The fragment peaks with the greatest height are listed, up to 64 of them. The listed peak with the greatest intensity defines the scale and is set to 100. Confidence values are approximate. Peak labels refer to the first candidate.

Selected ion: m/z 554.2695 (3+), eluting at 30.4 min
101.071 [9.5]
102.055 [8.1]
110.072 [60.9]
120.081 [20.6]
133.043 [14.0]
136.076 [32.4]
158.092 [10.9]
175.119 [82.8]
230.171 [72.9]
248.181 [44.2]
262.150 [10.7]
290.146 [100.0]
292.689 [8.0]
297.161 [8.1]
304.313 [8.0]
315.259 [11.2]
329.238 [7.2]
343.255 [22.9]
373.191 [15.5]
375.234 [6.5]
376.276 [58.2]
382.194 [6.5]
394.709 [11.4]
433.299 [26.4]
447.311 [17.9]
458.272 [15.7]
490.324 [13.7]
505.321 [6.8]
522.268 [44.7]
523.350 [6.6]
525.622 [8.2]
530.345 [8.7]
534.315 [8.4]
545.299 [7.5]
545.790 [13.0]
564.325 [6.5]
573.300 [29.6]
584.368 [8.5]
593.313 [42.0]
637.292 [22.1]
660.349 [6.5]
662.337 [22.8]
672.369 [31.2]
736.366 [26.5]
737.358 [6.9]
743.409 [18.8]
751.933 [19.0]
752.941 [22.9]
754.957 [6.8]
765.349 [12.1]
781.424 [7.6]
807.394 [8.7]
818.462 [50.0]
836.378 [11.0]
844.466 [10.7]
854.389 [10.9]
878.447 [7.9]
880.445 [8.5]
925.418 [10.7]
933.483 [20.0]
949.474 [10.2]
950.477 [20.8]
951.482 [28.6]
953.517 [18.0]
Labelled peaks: 175.12 (y1) | 262.15 (y2) | 375.23 (y3) | 637.29 (y5) | 736.37 (y6) | 807.39 (y7) | 522.27 (b2) | 593.31 (b3) | 854.39 (b5) | 925.42 (b6) | 158.09 (y1-NH3) | 458.27 (y4-CH4SO) | 573.30 (y5-CH4SO) | 672.37 (y6-CH4SO) | 836.38 (b5-H2O) | 102.06 (immonium E) | 133.04 (immonium C(cam)) | 136.08 (immonium Y) | 230.17 (tag ion)
ID: [TMT6plex]-EYAC[Carbamidomethyl]TAVDM[Oxidation]ISR (0.99)
PTMs: a TMT 6/10/11-plex tag on the N-terminus, carbamidomethylation on C4 and oxidation on M9
Precursor mass error: +4.1 ppm
Share of listed intensity explained: 37%
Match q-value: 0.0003
Protein match: Glycerol-3-phosphate dehydrogenase, mitochondrial (Gpd2, P35571)
Protein positions: 543-554
Protein's organism: Rattus norvegicus
Measured neutral mass: 1659.787 Da
Stretches of unproven order: E1-Y2, C4-T5, D8-M9

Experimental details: Derived from Rattus norvegicus. The sample: material: adenohypophysis; multiplexed conditions: negative control and GnRH (gonadorelin) treated. Proteins were cut into peptides with trypsin. Acquisition details: instrument Q Exactive HF, fragmentation HCD.